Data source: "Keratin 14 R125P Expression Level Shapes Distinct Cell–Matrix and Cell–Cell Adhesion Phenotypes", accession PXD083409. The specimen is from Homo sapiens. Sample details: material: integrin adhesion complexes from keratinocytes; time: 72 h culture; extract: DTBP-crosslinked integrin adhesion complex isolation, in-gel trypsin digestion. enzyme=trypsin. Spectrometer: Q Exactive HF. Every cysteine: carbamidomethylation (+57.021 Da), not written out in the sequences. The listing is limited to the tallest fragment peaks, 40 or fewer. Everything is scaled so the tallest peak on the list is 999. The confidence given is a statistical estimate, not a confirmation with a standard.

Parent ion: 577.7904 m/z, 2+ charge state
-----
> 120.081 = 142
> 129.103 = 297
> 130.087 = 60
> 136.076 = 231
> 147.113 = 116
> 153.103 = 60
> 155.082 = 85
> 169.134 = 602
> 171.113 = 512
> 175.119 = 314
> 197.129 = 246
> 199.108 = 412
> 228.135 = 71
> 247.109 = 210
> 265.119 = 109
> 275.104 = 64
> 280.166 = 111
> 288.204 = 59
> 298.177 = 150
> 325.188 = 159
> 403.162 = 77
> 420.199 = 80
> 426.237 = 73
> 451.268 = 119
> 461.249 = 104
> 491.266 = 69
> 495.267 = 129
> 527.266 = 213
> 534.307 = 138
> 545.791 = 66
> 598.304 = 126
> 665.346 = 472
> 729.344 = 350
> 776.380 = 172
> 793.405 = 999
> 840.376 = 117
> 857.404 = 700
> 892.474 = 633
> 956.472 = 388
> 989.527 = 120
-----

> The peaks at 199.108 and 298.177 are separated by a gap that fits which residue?
Taking the difference yields 99.069, in agreement with valine (V), residue mass 99.068.

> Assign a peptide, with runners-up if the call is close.
TPVQMM[Oxidation]YLR [almost certain, 99%]

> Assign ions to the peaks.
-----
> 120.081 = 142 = ?
> 129.103 = 297 = ?
> 130.087 = 60 = ?
> 136.076 = 231 = Y immonium
> 147.113 = 116 = ?
> 153.103 = 60 = ?
> 155.082 = 85 = ?
> 169.134 = 602 = PV-CO internal
> 171.113 = 512 = a(2)
> 175.119 = 314 = y(1)
> 197.129 = 246 = PV internal
> 199.108 = 412 = b(2)
> 228.135 = 71 = VQ internal
> 247.109 = 210 = ?
> 265.119 = 109 = ?
> 275.104 = 64 = ?
> 280.166 = 111 = b(3)-H2O
> 288.204 = 59 = y(2)
> 298.177 = 150 = b(3)
> 325.188 = 159 = PVQ internal
> 403.162 = 77 = ?
> 420.199 = 80 = ?
> 426.237 = 73 = b(4)
> 451.268 = 119 = y(3)
> 461.249 = 104 = ?
> 491.266 = 69 = ?
> 495.267 = 129 = y(8)-CH4SO^2+
> 527.266 = 213 = y(8)^2+
> 534.307 = 138 = y(4)-CH4SO
> 545.791 = 66 = precursor-CH4SO^2+
> 598.304 = 126 = y(4)
> 665.346 = 472 = y(5)-CH4SO
> 729.344 = 350 = y(5)
> 776.380 = 172 = ?
> 793.405 = 999 = y(6)-CH4SO
> 840.376 = 117 = y(6)-NH3
> 857.404 = 700 = y(6)
> 892.474 = 633 = y(7)-CH4SO
> 956.472 = 388 = y(7)
> 989.527 = 120 = y(8)-CH4SO
-----

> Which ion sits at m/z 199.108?
That's b(2) at m/z 199.108, in other words the first 2 residues (TP), charge 1+.

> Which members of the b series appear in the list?
b2, b3 and b4.